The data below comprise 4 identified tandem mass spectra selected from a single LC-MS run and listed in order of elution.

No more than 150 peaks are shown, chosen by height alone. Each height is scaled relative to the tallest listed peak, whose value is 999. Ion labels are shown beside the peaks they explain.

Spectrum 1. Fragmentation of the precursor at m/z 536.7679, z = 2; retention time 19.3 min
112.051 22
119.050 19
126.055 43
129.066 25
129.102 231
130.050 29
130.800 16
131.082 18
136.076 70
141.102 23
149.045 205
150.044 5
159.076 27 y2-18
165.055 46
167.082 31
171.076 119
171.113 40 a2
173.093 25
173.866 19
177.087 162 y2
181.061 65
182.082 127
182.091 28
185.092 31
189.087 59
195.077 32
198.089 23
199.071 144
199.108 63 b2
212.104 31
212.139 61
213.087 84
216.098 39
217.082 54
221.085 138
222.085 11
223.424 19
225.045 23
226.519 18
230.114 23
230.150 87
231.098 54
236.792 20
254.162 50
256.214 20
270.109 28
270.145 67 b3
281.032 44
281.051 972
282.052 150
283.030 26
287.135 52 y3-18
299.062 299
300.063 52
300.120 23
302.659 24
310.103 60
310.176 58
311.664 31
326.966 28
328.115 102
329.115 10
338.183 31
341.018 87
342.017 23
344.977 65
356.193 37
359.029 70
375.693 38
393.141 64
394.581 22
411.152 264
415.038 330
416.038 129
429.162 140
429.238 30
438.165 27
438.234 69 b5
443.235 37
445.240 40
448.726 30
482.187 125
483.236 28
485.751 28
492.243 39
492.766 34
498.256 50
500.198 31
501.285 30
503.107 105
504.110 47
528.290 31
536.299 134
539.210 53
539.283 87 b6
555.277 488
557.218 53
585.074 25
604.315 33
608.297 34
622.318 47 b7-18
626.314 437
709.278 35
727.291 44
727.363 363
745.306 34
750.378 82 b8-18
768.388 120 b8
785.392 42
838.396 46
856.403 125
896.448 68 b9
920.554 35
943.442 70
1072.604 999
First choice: TPAPATTQQSA
How sure: 0.90
Modified residues: none | Mass error: +1.5 ppm | Intensity explained: 9%

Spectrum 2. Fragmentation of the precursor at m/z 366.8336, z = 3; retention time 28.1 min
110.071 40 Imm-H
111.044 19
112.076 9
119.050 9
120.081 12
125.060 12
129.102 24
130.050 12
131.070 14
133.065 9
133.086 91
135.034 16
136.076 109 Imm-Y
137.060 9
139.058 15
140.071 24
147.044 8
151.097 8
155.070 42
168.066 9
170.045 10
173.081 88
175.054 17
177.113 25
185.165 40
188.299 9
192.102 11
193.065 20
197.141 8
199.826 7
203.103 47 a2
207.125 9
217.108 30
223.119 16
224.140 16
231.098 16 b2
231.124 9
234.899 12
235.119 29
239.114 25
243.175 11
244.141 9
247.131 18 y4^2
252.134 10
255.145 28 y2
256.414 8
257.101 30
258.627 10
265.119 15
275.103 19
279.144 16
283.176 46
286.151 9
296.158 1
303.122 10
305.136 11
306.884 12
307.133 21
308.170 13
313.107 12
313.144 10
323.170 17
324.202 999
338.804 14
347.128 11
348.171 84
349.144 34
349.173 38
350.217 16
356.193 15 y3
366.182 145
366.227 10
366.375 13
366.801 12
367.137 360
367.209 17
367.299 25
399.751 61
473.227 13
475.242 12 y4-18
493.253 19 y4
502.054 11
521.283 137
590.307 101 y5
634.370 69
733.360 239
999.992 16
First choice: TEYDPHTHV
How sure: 0.90
Modified residues: none | Mass error: +1.1 ppm | Intensity explained: 11%

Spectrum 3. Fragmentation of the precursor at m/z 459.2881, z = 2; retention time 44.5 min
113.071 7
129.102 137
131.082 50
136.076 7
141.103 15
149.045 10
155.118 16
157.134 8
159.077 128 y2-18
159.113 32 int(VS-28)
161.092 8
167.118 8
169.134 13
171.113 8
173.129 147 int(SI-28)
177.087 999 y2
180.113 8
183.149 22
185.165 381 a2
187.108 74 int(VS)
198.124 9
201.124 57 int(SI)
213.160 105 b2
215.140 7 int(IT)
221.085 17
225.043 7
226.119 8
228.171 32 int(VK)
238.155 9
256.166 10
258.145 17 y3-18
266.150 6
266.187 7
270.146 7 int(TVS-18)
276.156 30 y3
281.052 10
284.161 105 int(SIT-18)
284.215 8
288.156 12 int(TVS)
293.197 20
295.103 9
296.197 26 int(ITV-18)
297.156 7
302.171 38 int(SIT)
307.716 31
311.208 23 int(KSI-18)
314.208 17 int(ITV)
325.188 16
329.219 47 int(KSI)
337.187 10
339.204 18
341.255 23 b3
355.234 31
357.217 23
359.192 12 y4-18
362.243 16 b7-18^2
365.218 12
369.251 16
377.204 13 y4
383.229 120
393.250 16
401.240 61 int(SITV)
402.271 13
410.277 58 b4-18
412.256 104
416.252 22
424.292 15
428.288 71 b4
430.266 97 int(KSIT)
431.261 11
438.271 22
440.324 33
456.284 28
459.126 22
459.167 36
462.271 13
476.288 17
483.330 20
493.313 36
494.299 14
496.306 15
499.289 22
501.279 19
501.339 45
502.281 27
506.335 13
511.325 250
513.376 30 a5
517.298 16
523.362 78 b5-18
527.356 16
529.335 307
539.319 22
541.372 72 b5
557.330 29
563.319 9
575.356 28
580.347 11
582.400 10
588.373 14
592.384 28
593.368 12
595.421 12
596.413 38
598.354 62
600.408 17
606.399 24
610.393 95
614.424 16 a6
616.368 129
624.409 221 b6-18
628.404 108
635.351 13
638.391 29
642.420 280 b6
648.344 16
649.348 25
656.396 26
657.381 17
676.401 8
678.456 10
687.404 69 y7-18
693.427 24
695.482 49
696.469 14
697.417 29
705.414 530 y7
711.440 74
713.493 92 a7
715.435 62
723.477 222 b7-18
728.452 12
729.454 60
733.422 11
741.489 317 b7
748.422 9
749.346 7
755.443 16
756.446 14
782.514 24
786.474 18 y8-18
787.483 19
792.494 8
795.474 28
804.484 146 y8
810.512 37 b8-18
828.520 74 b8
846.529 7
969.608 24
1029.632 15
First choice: IVKSITVSA
How sure: 0.99
Modified residues: none | Mass error: +2.5 ppm | Intensity explained: 60%

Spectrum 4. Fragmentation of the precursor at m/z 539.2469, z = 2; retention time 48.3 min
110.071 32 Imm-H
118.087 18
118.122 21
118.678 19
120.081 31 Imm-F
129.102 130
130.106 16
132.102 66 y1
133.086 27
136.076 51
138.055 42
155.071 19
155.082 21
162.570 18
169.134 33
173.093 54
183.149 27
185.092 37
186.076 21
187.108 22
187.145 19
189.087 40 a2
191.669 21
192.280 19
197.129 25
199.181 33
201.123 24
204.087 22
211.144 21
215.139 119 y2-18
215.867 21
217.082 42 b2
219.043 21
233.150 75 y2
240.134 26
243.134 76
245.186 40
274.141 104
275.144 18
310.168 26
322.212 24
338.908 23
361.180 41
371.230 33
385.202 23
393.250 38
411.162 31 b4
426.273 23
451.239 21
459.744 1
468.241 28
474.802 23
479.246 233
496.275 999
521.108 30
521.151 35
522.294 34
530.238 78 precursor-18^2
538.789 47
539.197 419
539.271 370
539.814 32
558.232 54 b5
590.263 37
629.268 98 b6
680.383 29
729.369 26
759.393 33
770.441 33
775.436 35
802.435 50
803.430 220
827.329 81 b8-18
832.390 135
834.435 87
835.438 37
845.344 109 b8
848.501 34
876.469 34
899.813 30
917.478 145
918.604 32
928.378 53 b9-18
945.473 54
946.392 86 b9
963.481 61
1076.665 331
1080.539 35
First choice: SEGHFASETI
How sure: 0.99
Modified residues: none | Mass error: +1.7 ppm | Intensity explained: 16%

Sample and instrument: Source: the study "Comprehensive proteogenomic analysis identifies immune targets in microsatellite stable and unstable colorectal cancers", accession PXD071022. The sample was prepared from Homo sapiens. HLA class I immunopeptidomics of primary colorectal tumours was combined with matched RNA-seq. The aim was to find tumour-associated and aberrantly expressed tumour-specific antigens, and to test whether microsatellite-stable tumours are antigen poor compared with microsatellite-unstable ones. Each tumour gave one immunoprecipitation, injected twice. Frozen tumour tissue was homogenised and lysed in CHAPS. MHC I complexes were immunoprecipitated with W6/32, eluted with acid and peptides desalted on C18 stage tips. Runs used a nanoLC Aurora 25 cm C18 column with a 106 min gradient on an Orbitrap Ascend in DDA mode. The sample: material: primary tumor tissue (large intestine); clinical group: mucinous adenocarcinoma; extract: HLA class I peptides (W6/32 immunoprecipitation). The peptides were not produced by a protease digestion step. Instrument used: Orbitrap Ascend.